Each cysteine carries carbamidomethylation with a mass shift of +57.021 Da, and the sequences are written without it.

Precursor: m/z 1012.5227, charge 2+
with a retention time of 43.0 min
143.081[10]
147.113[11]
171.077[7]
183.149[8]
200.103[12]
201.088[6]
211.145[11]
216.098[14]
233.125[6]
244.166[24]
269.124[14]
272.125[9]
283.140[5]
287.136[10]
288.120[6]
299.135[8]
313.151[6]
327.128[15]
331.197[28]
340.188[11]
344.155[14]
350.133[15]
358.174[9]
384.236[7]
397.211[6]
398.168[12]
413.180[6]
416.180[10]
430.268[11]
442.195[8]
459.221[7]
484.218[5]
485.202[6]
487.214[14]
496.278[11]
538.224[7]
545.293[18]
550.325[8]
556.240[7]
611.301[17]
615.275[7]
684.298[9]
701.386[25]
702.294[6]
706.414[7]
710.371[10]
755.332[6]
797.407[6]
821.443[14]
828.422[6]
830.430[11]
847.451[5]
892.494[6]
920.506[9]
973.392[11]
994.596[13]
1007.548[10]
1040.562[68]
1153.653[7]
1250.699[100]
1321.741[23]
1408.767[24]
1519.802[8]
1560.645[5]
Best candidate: AAESGAQSAPLPLEGVDVSPK as its M+1 isotope - 99%
Formula: C87H143N23O32; Calculated monoisotopic mass: 2022.0269 Da; Intensity explained: 73%; Cleavages seen: 16 of 20; Protein: peptidylprolyl isomerase (FKBP4, E2QWF5); Protein positions: 8-28; Taxon: Canis lupus; Stretches of unproven order: S4-G5, P12-L13, G15-V16
Interpreted peaks:
y12	1250.699
y10	1040.562
y3	331.197
y7	701.386
y14	1408.767
y2	244.166
y13	1321.741
y5	545.293
int PLEGVD	611.301
int AQS-H2O	269.124
b6	487.214
int QS	216.098
int SGAQ	344.155
int AQ	200.103
b5-H2O	398.168
y4	430.268
int PLE	340.188
int PL	211.145
y1	147.113
int PLEGV	496.278
y8	830.430
b2	143.081
b5	416.180
int AQS	287.136
b3	272.125
b8-H2O	684.298
int AQSA	358.174
int PL-CO	183.149
y15-NH3	1519.802
int PLPLE	550.325
b7	615.275
y11	1153.653
a6	459.221
int AE	201.088
int AES	288.120
b9-H2O	755.332
int PLEG	397.211

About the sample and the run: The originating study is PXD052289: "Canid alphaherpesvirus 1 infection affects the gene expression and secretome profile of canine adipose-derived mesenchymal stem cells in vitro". The sample analysed here came from Canis lupus familiaris. Sample details: material: secretome (conditioned medium) of adipose-derived mesenchymal stem cells; medium: DMEM low glucose. Enzymatic digestion was performed using trypsin. The experiment used Q Exactive Plus as its mass spectrometer.